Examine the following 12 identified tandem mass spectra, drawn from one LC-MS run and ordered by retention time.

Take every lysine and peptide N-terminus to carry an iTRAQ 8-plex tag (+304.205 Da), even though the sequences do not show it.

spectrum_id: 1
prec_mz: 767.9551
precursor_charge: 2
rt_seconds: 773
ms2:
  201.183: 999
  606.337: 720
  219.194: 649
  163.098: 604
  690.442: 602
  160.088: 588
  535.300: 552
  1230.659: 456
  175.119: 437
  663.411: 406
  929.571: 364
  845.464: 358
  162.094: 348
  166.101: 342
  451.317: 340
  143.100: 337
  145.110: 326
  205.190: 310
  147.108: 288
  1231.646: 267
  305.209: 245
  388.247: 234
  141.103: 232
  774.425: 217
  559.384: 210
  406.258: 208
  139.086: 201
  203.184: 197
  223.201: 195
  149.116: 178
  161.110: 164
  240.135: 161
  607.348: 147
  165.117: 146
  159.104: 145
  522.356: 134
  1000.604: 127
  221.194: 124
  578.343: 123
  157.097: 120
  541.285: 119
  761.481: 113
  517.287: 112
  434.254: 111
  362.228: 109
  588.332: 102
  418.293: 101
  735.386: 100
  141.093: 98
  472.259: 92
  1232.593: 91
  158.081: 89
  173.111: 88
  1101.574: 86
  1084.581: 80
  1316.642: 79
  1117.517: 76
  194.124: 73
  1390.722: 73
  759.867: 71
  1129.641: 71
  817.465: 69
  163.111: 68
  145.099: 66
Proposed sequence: TEAPAAPAAK, 0.99
Mods: only the fixed ones | Formula: C54[13C]14H115N17[15N]2O20
Fragment annotation: internal APA 240.135; whole tag 305.209; b1 406.258; y1 451.317; b2-18 517.287; y2 522.356; b2 535.300; a3 578.343; b3-18 588.332; b3 606.337; y4 690.442; y5 761.481; b5 774.425; a6 817.465; b6 845.464; y7 929.571; y8 1000.604; b9 1084.581; y9 1129.641

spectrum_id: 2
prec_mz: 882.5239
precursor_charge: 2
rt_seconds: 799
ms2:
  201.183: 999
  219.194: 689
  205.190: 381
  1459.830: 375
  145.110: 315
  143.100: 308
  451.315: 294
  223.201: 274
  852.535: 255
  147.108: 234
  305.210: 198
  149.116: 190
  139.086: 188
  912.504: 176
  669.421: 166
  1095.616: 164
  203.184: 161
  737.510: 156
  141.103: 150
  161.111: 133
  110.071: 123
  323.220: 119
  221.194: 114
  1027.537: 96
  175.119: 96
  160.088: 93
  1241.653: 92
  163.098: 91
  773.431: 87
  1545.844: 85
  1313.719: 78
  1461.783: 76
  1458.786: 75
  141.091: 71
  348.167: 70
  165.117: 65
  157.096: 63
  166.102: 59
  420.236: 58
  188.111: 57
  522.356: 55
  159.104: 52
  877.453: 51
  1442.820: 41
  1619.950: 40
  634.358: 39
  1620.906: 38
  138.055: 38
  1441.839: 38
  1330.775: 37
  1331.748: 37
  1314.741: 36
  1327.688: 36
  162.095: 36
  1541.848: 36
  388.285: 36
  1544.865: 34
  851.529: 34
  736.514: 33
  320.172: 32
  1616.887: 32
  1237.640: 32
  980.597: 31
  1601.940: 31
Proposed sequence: KDGADFAK, 0.99
Mods: only the fixed ones | Formula: C58[13C]21H130N19[15N]3O22
Fragment annotation: whole tag 305.210; y1 451.315; y2 522.356; y3 669.421; b1 737.510; b2 852.535; y6 912.504; b4 980.597; y7 1027.537; b5 1095.616; b7 1313.719

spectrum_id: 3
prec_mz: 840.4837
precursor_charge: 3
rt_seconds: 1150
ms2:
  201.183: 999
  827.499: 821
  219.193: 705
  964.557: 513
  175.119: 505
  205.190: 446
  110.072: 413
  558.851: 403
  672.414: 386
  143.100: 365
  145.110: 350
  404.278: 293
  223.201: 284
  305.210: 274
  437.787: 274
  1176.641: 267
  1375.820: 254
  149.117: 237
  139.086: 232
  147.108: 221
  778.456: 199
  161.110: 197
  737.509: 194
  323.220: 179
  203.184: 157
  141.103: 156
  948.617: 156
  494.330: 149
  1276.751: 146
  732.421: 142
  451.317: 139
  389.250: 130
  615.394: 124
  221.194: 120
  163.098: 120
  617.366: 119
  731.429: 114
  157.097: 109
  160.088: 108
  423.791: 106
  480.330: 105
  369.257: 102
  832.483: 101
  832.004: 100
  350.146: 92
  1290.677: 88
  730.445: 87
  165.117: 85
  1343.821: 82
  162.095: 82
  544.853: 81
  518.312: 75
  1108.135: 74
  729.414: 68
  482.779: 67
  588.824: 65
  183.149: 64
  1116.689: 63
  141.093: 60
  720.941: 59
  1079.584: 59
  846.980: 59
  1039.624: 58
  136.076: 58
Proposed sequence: KHLEINPDHPIVETLR, 0.90
Mods: only the fixed ones | Formula: C99[13C]14H187N31[15N]2O31
Fragment annotation: Imm-H 110.072; y1 175.119; whole tag 305.210; internal PDH 350.146; b1^2 369.257; y3 389.250; b2^2 437.787; y8^2 482.779; b3^2 494.330; b4^2 558.851; y10^2 588.824; b5^2 615.394; y5 617.366; b6^2 672.414; b7^2 720.941; y6 730.445; b1 737.509; b8^2 778.456; y7 827.499; b9^2 846.980; y8 964.557; y9 1079.584; b4 1116.689; y10 1176.641; y11 1290.677; b6 1343.821

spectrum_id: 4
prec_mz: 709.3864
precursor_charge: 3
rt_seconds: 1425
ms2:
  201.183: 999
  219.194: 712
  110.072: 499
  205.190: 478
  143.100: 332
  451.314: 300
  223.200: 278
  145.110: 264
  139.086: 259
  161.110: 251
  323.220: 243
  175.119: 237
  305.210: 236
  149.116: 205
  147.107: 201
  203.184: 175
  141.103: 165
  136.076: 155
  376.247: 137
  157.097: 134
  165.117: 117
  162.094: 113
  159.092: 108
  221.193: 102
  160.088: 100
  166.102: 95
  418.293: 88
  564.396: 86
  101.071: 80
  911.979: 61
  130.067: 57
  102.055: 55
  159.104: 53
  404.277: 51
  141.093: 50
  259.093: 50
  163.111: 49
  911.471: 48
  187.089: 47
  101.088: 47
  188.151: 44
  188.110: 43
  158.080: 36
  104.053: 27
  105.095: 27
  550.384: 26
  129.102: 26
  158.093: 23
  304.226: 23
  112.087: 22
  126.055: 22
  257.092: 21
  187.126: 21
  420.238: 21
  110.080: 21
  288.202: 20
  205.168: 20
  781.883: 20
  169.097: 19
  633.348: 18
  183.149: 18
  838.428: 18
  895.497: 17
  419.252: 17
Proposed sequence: AQEEAERLESDLK, 0.90
Mods: only the fixed ones | Formula: C76[13C]14H152N24[15N]2O32
Fragment annotation: Imm-Q 101.071; Imm-E 102.055; Imm-R-17 112.087; whole tag 305.210; b1 376.247; y1 451.314; y2 564.396; b3 633.348; b11^2 781.883; b12^2 838.428; y5 895.497

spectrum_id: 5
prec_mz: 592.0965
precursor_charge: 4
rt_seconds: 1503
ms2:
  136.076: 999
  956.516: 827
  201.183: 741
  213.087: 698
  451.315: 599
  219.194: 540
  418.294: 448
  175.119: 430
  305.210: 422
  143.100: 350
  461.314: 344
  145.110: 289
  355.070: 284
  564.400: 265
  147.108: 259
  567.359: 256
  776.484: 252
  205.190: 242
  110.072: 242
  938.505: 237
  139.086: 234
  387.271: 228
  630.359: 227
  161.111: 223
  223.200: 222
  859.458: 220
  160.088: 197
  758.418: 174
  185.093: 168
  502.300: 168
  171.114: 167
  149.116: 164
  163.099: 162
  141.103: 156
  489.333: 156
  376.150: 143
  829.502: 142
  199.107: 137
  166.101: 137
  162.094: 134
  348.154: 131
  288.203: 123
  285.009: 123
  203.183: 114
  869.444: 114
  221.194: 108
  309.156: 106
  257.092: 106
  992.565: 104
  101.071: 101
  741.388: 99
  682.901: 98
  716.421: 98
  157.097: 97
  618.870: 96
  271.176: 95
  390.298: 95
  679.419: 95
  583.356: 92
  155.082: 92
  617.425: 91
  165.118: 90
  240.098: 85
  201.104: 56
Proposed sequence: IAKPDYIPTQQDVLR, 0.99
Mods: only the fixed ones | Formula: C93[13C]14H177N27[15N]2O30
Fragment annotation: Imm-Q 101.071; Imm-Y 136.076; y1 175.119; y2-17 271.176; y2 288.203; whole tag 305.210; internal PDY 376.150; y3 387.271; a1 390.298; b1 418.294; b3^2 461.314; b2 489.333; y4 502.300; b5^2 567.359; y5 630.359; internal AKPD 716.421; y6-17 741.388; y6 758.418; y7 859.458; y8-18 938.505; y8 956.516

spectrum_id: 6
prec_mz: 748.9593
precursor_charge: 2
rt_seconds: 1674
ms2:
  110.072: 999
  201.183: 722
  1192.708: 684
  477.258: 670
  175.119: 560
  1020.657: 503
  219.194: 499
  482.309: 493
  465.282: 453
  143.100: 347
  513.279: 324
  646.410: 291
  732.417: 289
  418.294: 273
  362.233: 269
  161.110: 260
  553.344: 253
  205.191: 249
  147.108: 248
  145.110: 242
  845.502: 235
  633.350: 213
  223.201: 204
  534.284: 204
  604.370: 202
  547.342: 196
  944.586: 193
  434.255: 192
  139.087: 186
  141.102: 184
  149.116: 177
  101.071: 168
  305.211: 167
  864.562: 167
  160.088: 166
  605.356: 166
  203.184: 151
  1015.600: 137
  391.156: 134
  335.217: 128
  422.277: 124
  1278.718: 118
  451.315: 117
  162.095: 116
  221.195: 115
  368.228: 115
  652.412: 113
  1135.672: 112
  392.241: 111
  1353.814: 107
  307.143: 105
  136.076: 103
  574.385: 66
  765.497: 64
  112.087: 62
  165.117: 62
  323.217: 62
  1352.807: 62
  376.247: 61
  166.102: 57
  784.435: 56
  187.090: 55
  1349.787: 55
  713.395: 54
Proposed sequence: GDGVVLVAPPLR, 0.99
Mods: only the fixed ones | Formula: C61[13C]7H117N18[15N]O18
Fragment annotation: Imm-R-17 112.087; y1 175.119; whole tag 305.211; b1 362.233; y3-17 368.228; y4-17 465.282; b2 477.258; y4 482.309; b3 534.284; y5 553.344; a4 605.356; b4 633.350; y6 652.412; b5 732.417; y7 765.497; b6 845.502; y8 864.562; b7 944.586; b8 1015.600; y10 1020.657; y11 1135.672

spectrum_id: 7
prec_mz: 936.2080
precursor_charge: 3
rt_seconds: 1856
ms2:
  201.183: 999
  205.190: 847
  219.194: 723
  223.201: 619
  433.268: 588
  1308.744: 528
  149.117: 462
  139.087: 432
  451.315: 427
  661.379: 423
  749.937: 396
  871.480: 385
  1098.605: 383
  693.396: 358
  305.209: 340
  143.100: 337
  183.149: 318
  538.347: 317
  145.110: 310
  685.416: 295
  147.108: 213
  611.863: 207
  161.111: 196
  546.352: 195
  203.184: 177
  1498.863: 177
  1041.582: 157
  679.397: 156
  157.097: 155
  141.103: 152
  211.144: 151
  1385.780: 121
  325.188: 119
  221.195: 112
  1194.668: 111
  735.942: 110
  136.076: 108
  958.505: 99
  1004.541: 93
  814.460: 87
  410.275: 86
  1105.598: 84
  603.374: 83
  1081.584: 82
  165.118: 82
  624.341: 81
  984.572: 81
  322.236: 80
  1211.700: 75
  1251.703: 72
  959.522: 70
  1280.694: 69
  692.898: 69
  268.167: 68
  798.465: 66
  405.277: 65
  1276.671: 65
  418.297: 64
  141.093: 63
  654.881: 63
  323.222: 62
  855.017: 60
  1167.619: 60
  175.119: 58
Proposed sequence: QLDKEYLPIGGLGEFSK, 0.99
Mods: only the fixed ones | Formula: C108[13C]21H208N29[15N]3O36
Fragment annotation: Imm-Y 136.076; internal LP-28 183.149; internal LP 211.144; whole tag 305.209; internal PIGG 325.188; a1 405.277; b1 433.268; y1 451.315; y2 538.347; b2 546.352; b5^2 611.863; y10^2 654.881; b3 661.379; y3 685.416; b6^2 693.396; b7^2 749.937; b8^2 798.465; y4 814.460; b9^2 855.017; y5 871.480; y6 984.572; y7 1041.582; y8-17 1081.584; y8 1098.605; y9-17 1194.668; y9 1211.700; y10 1308.744; b6 1385.780; b7 1498.863

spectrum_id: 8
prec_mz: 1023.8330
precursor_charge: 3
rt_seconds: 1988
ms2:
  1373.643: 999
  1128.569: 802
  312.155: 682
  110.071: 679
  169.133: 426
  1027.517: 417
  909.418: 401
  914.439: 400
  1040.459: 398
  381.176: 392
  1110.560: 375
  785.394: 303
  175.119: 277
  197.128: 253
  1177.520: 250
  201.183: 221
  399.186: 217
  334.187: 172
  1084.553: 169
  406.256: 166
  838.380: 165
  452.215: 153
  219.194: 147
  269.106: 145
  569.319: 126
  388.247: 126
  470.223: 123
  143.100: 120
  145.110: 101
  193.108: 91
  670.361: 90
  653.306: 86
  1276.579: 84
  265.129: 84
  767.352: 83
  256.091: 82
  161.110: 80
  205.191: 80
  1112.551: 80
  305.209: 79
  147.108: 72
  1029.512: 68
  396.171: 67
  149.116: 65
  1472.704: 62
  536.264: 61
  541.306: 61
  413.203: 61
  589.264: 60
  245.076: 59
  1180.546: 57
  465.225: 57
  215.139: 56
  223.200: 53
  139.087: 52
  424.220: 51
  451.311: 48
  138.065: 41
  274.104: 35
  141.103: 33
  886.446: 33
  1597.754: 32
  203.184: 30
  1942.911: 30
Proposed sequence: TYTDELTPVDSAVPVHMAANWYER, 0.99
Mods: only the fixed ones | Formula: C130[13C]7H205N34[15N]O43S
Fragment annotation: Imm-H 110.071; internal PV-28 169.133; y1 175.119; internal PV 197.128; internal LT 215.139; internal DE 245.076; internal DSA-18 256.091; internal HM 269.106; internal DSA 274.104; whole tag 305.209; internal PVD 312.155; internal PVH 334.187; internal PVDS 399.186; b1 406.256; internal TPVD 413.203; internal PVHM 465.225; internal PVDSA 470.223; internal PVHMA 536.264; b2 569.319; y9^2 589.264; y4 653.306; b3 670.361; y5 767.352; b4 785.394; y6 838.380; a5 886.446; y7 909.418; b5 914.439; b6 1027.517; y8 1040.459; b7-18 1110.560; b7 1128.569; y9 1177.520; y10 1276.579; y11 1373.643; y12 1472.704

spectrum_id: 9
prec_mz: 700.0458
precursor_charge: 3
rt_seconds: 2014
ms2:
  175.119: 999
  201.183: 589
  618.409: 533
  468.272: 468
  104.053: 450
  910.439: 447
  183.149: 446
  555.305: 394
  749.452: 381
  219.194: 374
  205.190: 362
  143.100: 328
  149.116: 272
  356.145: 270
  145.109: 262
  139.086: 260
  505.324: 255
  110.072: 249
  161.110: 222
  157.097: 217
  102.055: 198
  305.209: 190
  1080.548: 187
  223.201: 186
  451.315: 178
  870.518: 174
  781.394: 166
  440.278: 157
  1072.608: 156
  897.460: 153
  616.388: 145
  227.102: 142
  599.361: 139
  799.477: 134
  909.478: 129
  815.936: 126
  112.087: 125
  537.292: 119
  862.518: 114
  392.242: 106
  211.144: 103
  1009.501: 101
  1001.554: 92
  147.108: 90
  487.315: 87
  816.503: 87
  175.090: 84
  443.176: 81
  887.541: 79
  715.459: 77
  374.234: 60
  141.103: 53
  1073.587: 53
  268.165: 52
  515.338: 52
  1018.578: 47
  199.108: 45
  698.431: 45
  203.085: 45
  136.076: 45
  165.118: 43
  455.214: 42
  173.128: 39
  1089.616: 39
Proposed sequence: YSPEEVAMATVTALRR, 0.99
Mods: only the fixed ones | Formula: C84[13C]7H152N25[15N]O28S
Fragment annotation: Imm-E 102.055; Imm-M 104.053; Imm-R-17 112.087; Imm-Y 136.076; y1 175.119; internal PEE 356.145; a1 440.278; internal SPEE 443.176; internal PEEV 455.214; b1 468.272; y4 515.338; b2-18 537.292; b2 555.305; y5-17 599.361; y5 616.388; y6-17 698.431; y6 715.459; b4 781.394; y7-17 799.477; y15^2 815.936; y7 816.503; y8-17 870.518; y8 887.541; b5 910.439; y9-17 1001.554; b6 1009.501; y9 1018.578; y10-17 1072.608; b7 1080.548; y10 1089.616

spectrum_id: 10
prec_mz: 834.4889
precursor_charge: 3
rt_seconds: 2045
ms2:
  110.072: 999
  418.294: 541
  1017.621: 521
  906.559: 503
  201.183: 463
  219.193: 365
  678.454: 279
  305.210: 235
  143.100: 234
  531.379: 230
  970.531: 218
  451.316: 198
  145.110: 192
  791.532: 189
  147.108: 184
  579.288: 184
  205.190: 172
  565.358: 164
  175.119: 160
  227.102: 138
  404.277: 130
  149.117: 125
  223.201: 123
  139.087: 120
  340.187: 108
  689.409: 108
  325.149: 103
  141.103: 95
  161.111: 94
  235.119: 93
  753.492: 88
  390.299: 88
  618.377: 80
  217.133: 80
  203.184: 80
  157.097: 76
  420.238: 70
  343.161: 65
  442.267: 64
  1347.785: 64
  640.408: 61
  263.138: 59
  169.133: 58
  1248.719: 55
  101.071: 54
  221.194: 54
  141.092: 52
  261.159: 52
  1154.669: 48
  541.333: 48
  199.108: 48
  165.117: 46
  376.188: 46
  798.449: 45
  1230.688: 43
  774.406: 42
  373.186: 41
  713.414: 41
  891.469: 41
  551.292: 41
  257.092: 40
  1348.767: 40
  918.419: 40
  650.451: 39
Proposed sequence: ILFLDPSGTVHPEIINK, 0.99
Mods: only the fixed ones | Formula: C102[13C]14H189N27[15N]2O31
Fragment annotation: Imm-H 110.072; internal PE-28 199.108; internal PE 227.102; internal HP 235.119; internal LF 261.159; whole tag 305.210; internal PEI 340.187; internal PSGT 343.161; internal FLD 376.188; a1 390.299; b1 418.294; y1 451.316; b2 531.379; y2 565.358; internal PSGTVH 579.288; y8-18^2 618.377; a3 650.451; b3 678.454; b4 791.532; y12^2 798.449; b5 906.559; y6 1017.621; y7 1154.669; b9-18 1230.688; b9 1248.719; b10 1347.785

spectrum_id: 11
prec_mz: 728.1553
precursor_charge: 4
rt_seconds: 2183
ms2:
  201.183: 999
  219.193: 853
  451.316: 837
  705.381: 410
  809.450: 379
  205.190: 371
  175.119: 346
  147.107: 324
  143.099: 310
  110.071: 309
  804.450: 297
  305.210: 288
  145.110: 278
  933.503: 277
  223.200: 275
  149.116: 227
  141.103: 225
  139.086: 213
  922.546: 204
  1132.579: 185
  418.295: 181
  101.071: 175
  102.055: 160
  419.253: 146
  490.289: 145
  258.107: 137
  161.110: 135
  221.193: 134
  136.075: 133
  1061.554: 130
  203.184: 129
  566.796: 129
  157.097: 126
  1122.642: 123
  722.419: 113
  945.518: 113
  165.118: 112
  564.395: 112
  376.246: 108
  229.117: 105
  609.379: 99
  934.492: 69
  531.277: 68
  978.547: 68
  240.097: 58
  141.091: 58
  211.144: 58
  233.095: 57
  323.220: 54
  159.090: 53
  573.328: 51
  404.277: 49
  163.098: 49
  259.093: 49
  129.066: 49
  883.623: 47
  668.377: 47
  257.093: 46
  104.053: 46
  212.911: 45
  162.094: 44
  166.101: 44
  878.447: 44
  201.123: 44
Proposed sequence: NATNVEQAFMTMAAEIKK, 0.99
Mods: only the fixed ones | Formula: C106[13C]21H213N32[15N]3O37S2
Fragment annotation: Imm-Q 101.071; Imm-E 102.055; Imm-M 104.053; whole tag 305.210; b1 419.253; y1 451.316; b2 490.289; b3-18 573.328; b4 705.381; b5 804.450; y2 883.623; b6 933.503; b7 1061.554; b8 1132.579

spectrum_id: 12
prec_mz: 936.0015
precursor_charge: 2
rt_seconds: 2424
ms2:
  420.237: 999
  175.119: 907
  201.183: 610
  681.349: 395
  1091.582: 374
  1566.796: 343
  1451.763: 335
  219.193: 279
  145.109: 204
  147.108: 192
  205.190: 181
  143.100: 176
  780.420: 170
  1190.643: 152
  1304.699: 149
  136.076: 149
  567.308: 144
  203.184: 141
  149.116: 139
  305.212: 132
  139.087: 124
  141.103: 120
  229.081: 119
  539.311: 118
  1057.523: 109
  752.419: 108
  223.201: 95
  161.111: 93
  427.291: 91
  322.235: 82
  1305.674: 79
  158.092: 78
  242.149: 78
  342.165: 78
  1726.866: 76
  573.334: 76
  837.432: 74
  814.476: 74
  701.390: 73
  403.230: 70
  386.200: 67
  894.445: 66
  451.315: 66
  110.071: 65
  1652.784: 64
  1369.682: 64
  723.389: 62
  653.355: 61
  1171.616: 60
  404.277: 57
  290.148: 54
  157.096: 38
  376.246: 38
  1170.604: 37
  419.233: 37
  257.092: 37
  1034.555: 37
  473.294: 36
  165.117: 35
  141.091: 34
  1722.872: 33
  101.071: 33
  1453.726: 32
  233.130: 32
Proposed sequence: DFNVGGYIQAVLDR, 0.99
Mods: only the fixed ones | Formula: C77[13C]7H131N22[15N]O25
Fragment annotation: Imm-Q 101.071; Imm-Y 136.076; internal VG 157.096; y1-17 158.092; y1 175.119; internal IQ 242.149; y2 290.148; whole tag 305.212; y3-17 386.200; y3 403.230; b1 420.237; a2 539.311; b2 567.308; y5 573.334; a3 653.355; b3 681.349; y6 701.390; a4 752.419; b4 780.420; y7 814.476; b5 837.432; b6 894.445; y9 1034.555; b7 1057.523; y10 1091.582; b8 1170.604; y11 1190.643; y12 1304.699; b10 1369.682; y13 1451.763

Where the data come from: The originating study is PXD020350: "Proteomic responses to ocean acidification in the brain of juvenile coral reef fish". The sample under study is from Acanthochromis polyacanthus. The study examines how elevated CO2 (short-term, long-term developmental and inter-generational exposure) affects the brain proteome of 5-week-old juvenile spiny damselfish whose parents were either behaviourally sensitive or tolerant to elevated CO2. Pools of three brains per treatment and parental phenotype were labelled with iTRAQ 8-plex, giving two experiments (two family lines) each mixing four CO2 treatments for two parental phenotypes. Recorded for this sample: material: whole brain; time: juvenile, 5 weeks old; extract: protein, tryptic peptides, SCX fractionated; mixed channels: control and elevated CO2 (short-term, long-term, inter-generational) for sensitive and tolerant parental phenotypes. Peptides were generated by digestion with trypsin. The instrument used was Q Exactive HF.